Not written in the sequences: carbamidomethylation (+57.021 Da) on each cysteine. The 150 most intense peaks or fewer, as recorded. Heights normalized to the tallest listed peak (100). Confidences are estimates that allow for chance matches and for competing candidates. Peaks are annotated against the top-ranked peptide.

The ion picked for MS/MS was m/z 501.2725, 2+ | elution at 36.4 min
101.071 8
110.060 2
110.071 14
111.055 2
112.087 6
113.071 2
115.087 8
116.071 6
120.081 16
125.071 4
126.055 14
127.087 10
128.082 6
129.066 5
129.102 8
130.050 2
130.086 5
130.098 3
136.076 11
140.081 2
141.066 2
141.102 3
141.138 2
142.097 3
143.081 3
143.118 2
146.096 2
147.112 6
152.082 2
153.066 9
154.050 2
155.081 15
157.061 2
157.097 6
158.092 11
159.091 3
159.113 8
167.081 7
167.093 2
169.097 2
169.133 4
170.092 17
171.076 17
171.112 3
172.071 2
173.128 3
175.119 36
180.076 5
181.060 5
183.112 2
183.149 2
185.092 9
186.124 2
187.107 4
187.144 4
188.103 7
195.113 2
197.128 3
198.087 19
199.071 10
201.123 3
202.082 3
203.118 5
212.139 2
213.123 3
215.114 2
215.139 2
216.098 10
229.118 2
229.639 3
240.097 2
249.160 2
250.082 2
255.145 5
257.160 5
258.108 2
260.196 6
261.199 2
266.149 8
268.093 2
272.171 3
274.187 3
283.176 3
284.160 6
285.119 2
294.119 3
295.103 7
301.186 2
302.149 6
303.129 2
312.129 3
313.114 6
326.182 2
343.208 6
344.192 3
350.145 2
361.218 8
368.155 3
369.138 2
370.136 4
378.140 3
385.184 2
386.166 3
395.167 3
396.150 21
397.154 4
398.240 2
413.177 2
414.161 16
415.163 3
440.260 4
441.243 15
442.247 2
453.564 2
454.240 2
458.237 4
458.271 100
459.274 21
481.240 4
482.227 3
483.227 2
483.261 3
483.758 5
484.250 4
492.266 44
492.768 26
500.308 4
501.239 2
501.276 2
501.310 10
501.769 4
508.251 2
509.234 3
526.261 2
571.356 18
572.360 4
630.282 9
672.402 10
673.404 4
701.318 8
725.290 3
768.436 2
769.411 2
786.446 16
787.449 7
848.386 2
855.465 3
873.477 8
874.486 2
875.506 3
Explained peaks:
101.07	a1+
112.09	R-NH3 immonium
157.10	int. PS-CO
158.09	y1-NH3+
159.11	int. SV-CO
167.08	int. PS-H2O
169.10	int. SV-H2O
175.12	y1+
185.09	int. PS
187.11	int. SV
187.14	int. TL-CO
188.10	a2+
197.13	int. TL-H2O
198.09	b2-H2O+
199.07	b2-NH3+
202.08	int. SN
215.14	int. TL
216.10	b2+
229.64	y4++
257.16	y2-NH3+
266.15	int. PSV-H2O
274.19	y2+
284.16	int. PSV
285.12	int. SNT-H2O
302.15	a3+
303.13	int. SNT
312.13	b3-H2O+
313.11	b3-NH3+
343.21	y3-H2O+
344.19	y3-NH3+
361.22	y3+
413.18	b4-H2O+
414.16	b4-NH3+
415.16	b4-NH3+ iso1
440.26	y4-H2O+
441.24	y4-NH3+
442.25	y4-NH3+ iso1
458.27	y4+
459.27	y4+ iso1
492.27	p-H2O++
492.77	p-H2O++ iso1
526.26	b5-H2O+
571.36	y5+
572.36	y5+ iso1
672.40	y6+
673.40	y6+ iso1
768.44	y7-H2O+
786.45	y7+
787.45	y7+ iso1
855.47	y8-H2O+
873.48	y8+
874.49	y8+ iso1
Peptide candidates:
1. QSNTLPSVR, probability 0.99
PTMs: none | Cleavages seen: 8 of 8 | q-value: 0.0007 | Protein match: Cytosol aminopeptidase domain-containing protein (Bma-lap-2, A0A4E9FSX9) | Residues: 432-440 | Taxon: Brugia malayi | Neutral mass: 1000.530 Da | Order taken from the database: none

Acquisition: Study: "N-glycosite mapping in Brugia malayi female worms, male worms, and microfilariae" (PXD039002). organism=Brugia malayi. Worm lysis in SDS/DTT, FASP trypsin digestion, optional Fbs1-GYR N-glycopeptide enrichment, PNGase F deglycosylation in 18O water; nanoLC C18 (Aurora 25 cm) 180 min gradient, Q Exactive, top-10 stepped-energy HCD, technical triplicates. Conditions of this sample: material: microfilariae; time: microfilariae; treatment: PNGase F deglycosylation in 18O water; extract: total tryptic peptides (no enrichment). Peptides were generated by digestion with trypsin. Spectra were recorded on Q Exactive using HCD fragmentation.